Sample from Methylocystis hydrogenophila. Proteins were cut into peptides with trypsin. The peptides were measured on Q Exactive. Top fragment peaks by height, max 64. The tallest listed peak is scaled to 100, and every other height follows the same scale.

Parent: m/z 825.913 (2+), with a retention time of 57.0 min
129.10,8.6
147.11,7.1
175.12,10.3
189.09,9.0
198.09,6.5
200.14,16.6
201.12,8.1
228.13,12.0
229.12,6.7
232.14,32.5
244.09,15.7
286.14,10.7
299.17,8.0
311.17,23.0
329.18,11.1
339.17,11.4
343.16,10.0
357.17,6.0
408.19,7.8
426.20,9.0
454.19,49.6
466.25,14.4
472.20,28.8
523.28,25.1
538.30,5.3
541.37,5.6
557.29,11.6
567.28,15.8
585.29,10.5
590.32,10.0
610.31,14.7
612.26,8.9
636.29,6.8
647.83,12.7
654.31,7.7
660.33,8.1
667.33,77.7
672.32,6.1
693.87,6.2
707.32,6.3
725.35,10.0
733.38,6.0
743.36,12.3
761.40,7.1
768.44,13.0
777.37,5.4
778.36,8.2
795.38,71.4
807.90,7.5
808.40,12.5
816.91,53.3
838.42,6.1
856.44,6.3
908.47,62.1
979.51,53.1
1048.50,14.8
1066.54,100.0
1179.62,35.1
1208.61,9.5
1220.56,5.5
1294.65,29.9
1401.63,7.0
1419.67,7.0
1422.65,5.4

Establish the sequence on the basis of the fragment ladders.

The 2+ precursor at m/z 825.913 corresponds to a neutral mass of 1649.811 Da.

y ladder (C-terminus first), start = water + proton (19.018):
y1 175.12: +156.10 = R
y2 232.14: +57.02 = G
y4 466.25: +234.11 = a gap consistent with A + Y, or F + S, or H + P
y5 523.28: +57.03 = G
y6 610.31: +87.03 = S
y7 667.33: +57.02 = G
y8 795.38: +128.05 = Q
y9 908.47: +113.09 = L/I
y10 979.51: +71.04 = A
y11 1066.54: +87.03 = S
y12 1179.62: +113.08 = L/I
y13 1294.65: +115.03 = D
MH+ - last y ion: 356.17 = a gap that this step does not resolve

b ladder from the N-terminus, baseline proton = 1.007:
b ion 244.09: +243.08 = a gap consistent with D + Q, or E + N, or G + W
b ion 357.17: +113.08 = L/I
b ion 472.20: +115.03 = D
b ion 585.29: +113.09 = L/I
b ion 672.32: +87.03 = S
b ion 743.36: +71.04 = A
b ion 856.44: +113.08 = L/I

The steps fix [gap 243.08]LDLSALQGSG[gap 234.11]GR, where a mass stands for residues that they leave open. L = Leu or Ile.

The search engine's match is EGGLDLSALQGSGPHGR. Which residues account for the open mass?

243.08 = EGG (calculated 243.086)
234.11 = PH (calculated 234.112)
Total: 1649.812 Da calculated, 1649.811 Da from the precursor.

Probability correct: 0.99
Fragment ions: 175.12 y1, 201.12 internal-LS, 228.13 internal-GGL, 229.12 internal-LD, 232.14 y2, 244.09 b3, 286.14 internal-GLD, 299.17 internal-LQG, 329.18 a4, 339.17 b4-H2O, 343.16 internal-GGLD, 357.17 b4, 454.19 b5-H2O, 466.25 y4, 472.20 b5, 523.28 y5, 557.29 a6, 567.28 b6-H2O, 585.29 b6, 590.32 y12^2+, 610.31 y6, 647.83 y13^2+, 654.31 b7-H2O, 667.33 y7, 672.32 b7, 725.35 b8-H2O, 743.36 b8, 761.40 y16^2+, 777.37 y8-H2O, 778.36 y8-NH3, 795.38 y8, 816.91 parent-H2O^2+, 838.42 b9-H2O, 856.44 b9, 908.47 y9, 979.51 y10, 1066.54 y11, 1179.62 y12, 1294.65 y13